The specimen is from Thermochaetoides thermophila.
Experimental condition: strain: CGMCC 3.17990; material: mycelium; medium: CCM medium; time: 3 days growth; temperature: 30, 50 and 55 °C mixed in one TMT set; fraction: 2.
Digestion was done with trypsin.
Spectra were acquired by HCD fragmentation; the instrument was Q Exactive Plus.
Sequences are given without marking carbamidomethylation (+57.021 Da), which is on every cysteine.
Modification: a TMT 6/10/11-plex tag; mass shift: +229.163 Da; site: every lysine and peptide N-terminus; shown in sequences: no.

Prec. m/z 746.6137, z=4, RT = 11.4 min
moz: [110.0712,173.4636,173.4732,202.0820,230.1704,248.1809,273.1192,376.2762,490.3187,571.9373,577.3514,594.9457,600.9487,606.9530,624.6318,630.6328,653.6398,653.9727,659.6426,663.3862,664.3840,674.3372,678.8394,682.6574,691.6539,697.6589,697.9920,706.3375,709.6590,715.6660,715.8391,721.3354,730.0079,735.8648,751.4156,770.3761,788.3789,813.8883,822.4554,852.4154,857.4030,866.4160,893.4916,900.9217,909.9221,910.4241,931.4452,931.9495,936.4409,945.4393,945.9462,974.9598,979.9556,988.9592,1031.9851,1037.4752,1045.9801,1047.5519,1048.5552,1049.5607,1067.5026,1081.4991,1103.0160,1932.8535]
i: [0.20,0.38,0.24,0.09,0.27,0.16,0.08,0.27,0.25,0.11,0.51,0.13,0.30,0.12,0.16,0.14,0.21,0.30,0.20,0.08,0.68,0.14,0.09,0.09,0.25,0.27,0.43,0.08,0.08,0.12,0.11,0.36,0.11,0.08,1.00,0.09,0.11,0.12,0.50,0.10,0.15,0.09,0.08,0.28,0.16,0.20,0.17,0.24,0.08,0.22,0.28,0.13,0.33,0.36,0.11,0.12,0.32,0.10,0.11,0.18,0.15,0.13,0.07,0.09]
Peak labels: 202.0820 -> int. SN, 230.1704 -> whole tag, 273.1192 -> int. ASN, 376.2762 -> y1, 490.3187 -> y2, 577.3514 -> y3, 606.9530 -> b16+++, 630.6328 -> b17+++, 659.6426 -> b18+++, 664.3840 -> y4, 697.6589 -> b19+++, 697.9920 -> b19+++ isotope, 721.3354 -> b20+++, 735.8648 -> b12++, 751.4156 -> y5, 788.3789 -> b5, 813.8883 -> b14-H2O++, 822.4554 -> y6, 857.4030 -> b15-H2O++, 866.4160 -> b15++, 893.4916 -> y7, 900.9217 -> b16-H2O++, 909.9221 -> b16++, 910.4241 -> b16++ isotope, 936.4409 -> y18++, 945.4393 -> b17++, 945.9462 -> b17++ isotope, 979.9556 -> b18-H2O++, 988.9592 -> b18++, 1037.4752 -> b19-NH3++, 1045.9801 -> b19++, 1081.4991 -> b20++
Best hit: DRDGDRAPSEAASSSSASNAASSSNK
Confidence in the match: 0.99
Precursor mass error: -0.8 ppm | Intensity explained: 63% | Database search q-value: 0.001 | Protein match: Uncharacterized protein (CTHT_0067160, G0SGQ2) | Residues: 611-636 | Species: Chaetomium thermophilum | Observed mass: 2982.426 Da | Residues whose order the peaks leave open: D1-D5, R6-P8, S9-A12